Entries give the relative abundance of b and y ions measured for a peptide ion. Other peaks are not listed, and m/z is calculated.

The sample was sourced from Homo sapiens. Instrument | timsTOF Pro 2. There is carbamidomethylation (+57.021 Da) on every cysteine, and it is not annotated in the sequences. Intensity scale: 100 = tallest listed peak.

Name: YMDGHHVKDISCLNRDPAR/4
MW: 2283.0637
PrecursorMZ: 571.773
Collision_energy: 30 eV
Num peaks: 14
343.209 56 y3+
410.138 45 b3+
458.236 36 y4+
542.237 25 b9++
544.767 55 y9++
601.309 100 y10++
604.218 36 b5+
658.822 54 y11++
722.870 51 y12++
741.277 24 b6+
772.404 35 y13++
840.934 15 y14++
841.464 5 y7+
995.487 37 y17++

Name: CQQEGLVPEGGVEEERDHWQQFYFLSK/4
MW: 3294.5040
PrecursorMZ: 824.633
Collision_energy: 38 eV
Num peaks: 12
289.096 75 b2+
417.155 46 b3+
546.198 68 b4+
603.219 47 b5+
623.816 82 y9++
716.303 37 b6+
804.429 21 y6+
815.372 67 b7+
892.431 68 y13++
1060.546 31 y8+
1192.551 100 y19++
1241.077 9 y20++

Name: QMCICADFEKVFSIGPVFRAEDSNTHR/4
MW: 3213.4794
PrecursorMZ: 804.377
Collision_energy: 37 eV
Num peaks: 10
420.137 54 b3+
533.221 63 b4+
614.300 46 y5+
714.853 92 y12++
743.363 81 y13++
843.421 77 y15++
916.956 73 y16++
966.490 100 y17++
1026.384 27 b8+
1382.590 67 b11+